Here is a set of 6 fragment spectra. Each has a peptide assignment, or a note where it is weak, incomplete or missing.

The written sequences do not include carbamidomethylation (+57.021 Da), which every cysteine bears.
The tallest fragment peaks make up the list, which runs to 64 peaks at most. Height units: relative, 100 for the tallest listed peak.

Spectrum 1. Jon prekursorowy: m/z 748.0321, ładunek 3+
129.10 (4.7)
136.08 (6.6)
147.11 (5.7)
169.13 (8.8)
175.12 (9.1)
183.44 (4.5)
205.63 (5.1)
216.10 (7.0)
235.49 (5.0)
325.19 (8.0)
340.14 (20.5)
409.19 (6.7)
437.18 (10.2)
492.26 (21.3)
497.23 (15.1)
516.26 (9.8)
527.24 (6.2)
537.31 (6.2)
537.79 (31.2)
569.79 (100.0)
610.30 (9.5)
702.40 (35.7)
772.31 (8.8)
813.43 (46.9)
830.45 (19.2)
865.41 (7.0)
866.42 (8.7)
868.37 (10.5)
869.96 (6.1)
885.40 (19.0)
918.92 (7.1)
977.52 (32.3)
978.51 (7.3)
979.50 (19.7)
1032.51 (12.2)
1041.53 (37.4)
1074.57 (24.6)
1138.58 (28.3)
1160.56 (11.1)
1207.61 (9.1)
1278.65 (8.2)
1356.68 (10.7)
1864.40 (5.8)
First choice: QMPPM[+15.9949]GNLPVQSDQPLPGYR picked at isotope +1
Conf.: good, 85%
Modifications: oxidation on M5 | Elemental formula: C97H153N27O30S2
Fragment annotation:
ion	m/z
immonium Y	136.08
y1	175.12
int(NLP)	325.19
b3-17	340.14
b4-17	437.18
y4	492.26
y6	702.40
b7	772.31
y7-17	813.43
y7	830.45
b8-17	868.37
b8	885.40
y9	1032.51
y10	1160.56
y12	1356.68

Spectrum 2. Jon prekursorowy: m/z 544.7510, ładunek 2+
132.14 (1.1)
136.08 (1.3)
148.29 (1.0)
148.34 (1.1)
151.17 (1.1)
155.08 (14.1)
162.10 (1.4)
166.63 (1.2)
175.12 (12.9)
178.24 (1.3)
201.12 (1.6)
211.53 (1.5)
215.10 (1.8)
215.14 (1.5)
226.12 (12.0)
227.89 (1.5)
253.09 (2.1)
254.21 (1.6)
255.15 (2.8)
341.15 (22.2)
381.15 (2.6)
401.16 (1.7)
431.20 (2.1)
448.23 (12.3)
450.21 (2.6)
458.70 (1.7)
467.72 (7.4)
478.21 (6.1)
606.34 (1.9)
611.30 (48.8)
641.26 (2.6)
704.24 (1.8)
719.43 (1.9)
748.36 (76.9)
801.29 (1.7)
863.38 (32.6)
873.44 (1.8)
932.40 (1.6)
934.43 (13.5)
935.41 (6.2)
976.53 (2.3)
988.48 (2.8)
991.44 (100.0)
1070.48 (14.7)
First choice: PGADHYCLR
Conf.: firm, 99%
Modifications: only the fixed ones | Elemental formula: C46H69N15O14S | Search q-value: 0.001
Fragment annotation:
ion	m/z
immonium Y	136.08
b2	155.08
y1	175.12
b3	226.12
int(DH)	253.09
b4	341.15
int(GADH)	381.15
b7^2	401.16
y3-17	431.20
y3	448.23
a5	450.21
y7-18^2	458.70
y7^2	467.72
b5	478.21
y4	611.30
b6	641.26
y5	748.36
b7	801.29
y6	863.38
y7	934.43
y8	991.44

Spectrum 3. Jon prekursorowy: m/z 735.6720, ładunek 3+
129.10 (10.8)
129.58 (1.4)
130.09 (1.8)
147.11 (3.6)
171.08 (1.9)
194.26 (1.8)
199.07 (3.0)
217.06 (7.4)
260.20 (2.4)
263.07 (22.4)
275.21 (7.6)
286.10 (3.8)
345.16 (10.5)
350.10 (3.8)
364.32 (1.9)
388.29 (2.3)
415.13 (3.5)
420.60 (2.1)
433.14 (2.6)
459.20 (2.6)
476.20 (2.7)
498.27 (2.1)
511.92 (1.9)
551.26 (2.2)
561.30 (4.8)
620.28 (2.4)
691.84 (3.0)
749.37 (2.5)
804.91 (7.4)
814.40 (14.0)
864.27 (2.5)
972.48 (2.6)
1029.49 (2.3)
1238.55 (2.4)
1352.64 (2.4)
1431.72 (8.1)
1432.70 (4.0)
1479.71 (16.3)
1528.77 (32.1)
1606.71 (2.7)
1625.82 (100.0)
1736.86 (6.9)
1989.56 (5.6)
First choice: unassigned

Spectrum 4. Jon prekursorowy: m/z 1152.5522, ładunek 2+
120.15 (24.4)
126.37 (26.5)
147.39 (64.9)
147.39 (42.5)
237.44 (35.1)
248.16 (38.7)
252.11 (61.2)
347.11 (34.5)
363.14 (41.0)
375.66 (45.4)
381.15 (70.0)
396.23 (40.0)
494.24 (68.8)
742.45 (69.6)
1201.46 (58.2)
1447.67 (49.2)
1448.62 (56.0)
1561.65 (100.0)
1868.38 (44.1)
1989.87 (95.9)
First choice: HNEIFDSNEDFVNPAINVTK picked at isotope +1
Conf.: good, 90%
Modifications: none | Elemental formula: C101H151N27O35 | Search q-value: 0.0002
Fragment annotation:
ion	m/z
y2	248.16
b2	252.11
b3-18	363.14
b3	381.15
int(NPAI)	396.23
b4	494.24
y7	742.45
b10	1201.46
b13	1561.65

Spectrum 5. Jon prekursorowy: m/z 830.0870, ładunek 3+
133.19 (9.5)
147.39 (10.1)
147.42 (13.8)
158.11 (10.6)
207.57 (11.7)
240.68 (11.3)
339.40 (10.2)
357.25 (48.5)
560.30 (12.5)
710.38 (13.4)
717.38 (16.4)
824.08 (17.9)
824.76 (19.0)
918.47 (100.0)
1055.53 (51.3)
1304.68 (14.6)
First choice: GVHALRDEQLANQHSTELANQR picked at isotope +1
Conf.: tentative, 60%
Fragment annotation:
ion	m/z
b10^2	560.30
prec-17^3	824.08
y8	918.47
y9	1055.53
b12	1304.68

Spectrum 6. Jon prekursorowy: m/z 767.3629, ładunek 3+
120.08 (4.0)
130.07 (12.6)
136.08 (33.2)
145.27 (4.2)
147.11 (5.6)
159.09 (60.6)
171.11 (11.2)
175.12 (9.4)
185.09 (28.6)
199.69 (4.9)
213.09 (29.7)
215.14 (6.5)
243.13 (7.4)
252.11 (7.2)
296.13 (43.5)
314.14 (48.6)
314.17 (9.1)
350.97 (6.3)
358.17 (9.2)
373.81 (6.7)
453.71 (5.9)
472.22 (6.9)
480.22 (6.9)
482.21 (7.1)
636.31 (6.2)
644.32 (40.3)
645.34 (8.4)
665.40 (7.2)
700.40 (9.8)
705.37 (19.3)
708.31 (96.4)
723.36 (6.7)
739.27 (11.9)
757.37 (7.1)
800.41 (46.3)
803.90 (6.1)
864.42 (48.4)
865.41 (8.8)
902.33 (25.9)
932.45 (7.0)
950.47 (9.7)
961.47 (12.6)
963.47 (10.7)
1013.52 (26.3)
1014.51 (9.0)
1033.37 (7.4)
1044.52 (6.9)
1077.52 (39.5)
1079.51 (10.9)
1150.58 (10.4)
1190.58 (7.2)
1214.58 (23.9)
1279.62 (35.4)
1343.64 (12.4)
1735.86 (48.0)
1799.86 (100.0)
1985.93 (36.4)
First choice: DPTWSAQAVEHNVGVPMM[+15.9949]GTR picked at isotope +1
Conf.: fair, 80%
Not ruled out: DPTWSAQAVEHNVGVPM[+15.9949]MGTR picked at isotope +1 [speculative, 10%]
The site of the modification is ambiguous.
Fragment annotation (top candidate):
ion	m/z
immonium W	159.09
int(AV)	171.11
y1	175.12
a2	185.09
b2	213.09
int(HN)	252.11
b3-18	296.13
b3	314.14
int(SAQA)	358.17
int(PTWS)	472.22
y4	480.22
b4-18	482.21
y6-64	644.32
y6	708.31
y14^2	757.37
y8-64	800.41
y8	864.42
y9	963.47
y10-64	1013.52
y10	1077.52
y11-64	1150.58
y11	1214.58
y12-64	1279.62
y12	1343.64
y17-64	1735.86
y17	1799.86
y18	1985.93

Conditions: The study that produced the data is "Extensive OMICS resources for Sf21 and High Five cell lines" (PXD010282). Species in the dataset: Spodoptera frugiperda and Trichoplusia ni. Peptides were produced with trypsin as the protease. Peaks come from MaxQuant's processed lists, in which most multiply charged fragments are given as 1+.